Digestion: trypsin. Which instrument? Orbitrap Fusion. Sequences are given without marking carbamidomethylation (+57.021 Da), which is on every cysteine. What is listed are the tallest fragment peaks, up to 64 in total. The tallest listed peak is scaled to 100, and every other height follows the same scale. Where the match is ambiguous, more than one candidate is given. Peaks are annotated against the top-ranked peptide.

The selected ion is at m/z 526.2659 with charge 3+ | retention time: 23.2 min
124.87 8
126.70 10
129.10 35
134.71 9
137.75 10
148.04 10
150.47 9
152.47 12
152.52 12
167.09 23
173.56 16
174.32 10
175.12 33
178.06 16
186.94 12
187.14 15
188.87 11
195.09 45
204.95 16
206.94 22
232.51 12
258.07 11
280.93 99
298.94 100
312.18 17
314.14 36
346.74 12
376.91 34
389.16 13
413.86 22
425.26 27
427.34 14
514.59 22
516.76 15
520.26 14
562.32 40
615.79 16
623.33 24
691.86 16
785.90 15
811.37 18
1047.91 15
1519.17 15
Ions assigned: 175.12 = y1 +R; 312.18 = y2 +H; 425.26 = y3 +L; 562.32 = y4 +H; 623.33 = y11++; 691.86 = y12++ +H; 195.09 = b2 +GH; 314.14 = b3-H2O; 167.09 = a2; 520.26 = parent-H2O+++
Best hit: GHHTLSASSHHLHR [0.90]
Chemical formula: C66H101N27O19 | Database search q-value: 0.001 | Neutral mass: 1575.776 Da